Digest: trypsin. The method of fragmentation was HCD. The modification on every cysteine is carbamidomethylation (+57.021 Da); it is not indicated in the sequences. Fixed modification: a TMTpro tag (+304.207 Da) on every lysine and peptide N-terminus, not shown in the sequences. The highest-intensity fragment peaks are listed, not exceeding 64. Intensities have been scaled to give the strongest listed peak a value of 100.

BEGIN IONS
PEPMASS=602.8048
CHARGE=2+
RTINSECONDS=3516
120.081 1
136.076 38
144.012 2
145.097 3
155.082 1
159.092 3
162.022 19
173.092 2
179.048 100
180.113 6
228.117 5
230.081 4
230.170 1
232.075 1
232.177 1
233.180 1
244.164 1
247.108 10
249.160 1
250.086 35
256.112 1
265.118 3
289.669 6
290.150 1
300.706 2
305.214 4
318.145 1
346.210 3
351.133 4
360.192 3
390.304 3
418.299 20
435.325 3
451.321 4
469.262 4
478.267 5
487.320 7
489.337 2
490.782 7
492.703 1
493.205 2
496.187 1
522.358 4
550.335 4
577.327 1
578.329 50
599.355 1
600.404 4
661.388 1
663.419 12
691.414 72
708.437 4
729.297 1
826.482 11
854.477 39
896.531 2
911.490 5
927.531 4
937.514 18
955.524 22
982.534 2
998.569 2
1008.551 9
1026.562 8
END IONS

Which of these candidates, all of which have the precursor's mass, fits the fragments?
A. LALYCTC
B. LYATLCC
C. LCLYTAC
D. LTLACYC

The answer is C. Matched fragment ions of the b and y series: 4 for A, 3 for B, 9 for C and 3 for D.

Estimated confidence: 99%
Matched peaks: 179.048: y1; 691.414: b3; 578.329: b2; 854.477: b4; 136.076: imm(Y); 250.086: y2; 955.524: b5; 418.299: b1; 937.514: b5-H2O; 663.419: a3; 826.482: a4; 247.108: internal YT-H2O; 1008.551: b6-H2O; 1026.562: b6; 351.133: y3; 550.335: a2; 927.531: a5; 305.214: cleaved tag; 390.304: a1; 145.097: internal TA-CO; 265.118: internal YT; 173.092: internal TA; 998.569: a6; 496.187: y4-H2O; 232.075: y2-H2O; 155.082: internal TA-H2O